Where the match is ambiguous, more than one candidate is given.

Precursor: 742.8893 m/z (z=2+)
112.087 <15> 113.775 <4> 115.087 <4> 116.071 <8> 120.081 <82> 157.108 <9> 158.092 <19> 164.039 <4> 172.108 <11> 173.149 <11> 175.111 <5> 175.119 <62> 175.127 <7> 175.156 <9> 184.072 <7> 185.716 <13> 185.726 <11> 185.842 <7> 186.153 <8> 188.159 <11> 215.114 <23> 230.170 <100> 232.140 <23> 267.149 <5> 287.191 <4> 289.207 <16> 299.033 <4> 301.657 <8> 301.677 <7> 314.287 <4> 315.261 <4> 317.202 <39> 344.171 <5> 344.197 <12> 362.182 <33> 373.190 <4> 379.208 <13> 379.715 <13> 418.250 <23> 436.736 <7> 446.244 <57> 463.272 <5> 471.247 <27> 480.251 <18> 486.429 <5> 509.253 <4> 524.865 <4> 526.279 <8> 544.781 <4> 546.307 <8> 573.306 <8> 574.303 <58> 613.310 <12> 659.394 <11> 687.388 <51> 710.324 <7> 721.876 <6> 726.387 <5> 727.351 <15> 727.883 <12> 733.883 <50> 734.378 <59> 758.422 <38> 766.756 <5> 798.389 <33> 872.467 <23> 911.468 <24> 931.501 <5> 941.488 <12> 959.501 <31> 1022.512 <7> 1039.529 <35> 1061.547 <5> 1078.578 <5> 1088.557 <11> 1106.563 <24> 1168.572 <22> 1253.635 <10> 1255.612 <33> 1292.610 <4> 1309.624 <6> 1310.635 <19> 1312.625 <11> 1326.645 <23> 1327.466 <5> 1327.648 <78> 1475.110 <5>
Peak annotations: y1 +R = 175.119; y2 +G = 232.140; y3 +F = 379.208; y4 +F = 526.279; y5 +S = 613.310; y6 +N = 727.351; y7 +A = 798.389; y8 +I = 911.468; y9 +Q = 1039.529; y10 +E = 1168.572; b1 +(+229.16)-S = 317.202; b2 +E = 446.244; b3 +Q = 574.303; b4 +I = 687.388; b5 +A = 758.422; b6 +N = 872.467; b7 +S = 959.501; b8 +F = 1106.563; b9 +F = 1253.635; y1-H2O = 157.108; y1-NH3 = 158.092; y2-NH3 = 215.114; y3-NH3 = 362.182; y4-NH3 = 509.253; y6-NH3 = 710.324; y9-NH3 = 1022.512; b7-H2O = 941.488; b8-H2O = 1088.557; a1 = 289.207; a2 = 418.250; a3 = 546.307; a4 = 659.394; a7 = 931.501; a8 = 1078.578; parent-H2O(2+) = 733.883; parent-NH3(2+) = 734.378; Imm-R-NH3 = 112.087; Imm-F = 120.081; whole tag = 230.170
Top candidate: (+229.16)-SEQIANSFFGR
Match confidence: very strong
Next best: nothing close
Modified residues: a TMT 6/10/11-plex tag on the N-terminus
Formula: C63[13C]4H102N17[15N]O20
Precursor error: +1.2 ppm
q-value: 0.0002
Source protein: Ferrous iron transport protein B (feoB, A0ABX6NLI3)
Position in protein: 661-671
Precursor neutral mass: 1483.764 Da

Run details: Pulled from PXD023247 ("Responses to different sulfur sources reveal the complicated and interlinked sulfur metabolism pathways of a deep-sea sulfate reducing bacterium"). The sample derives from Oceanidesulfovibrio marinus. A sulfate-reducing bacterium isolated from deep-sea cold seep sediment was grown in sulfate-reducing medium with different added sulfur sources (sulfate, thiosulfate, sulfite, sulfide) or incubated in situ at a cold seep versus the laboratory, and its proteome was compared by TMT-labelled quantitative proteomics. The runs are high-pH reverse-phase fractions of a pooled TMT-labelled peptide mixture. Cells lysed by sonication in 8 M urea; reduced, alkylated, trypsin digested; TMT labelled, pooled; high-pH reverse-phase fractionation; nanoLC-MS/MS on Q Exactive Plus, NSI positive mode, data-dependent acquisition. Digestion of the proteins employed trypsin. For these measurements the instrument was Q Exactive Plus and fragmentation was done by HCD.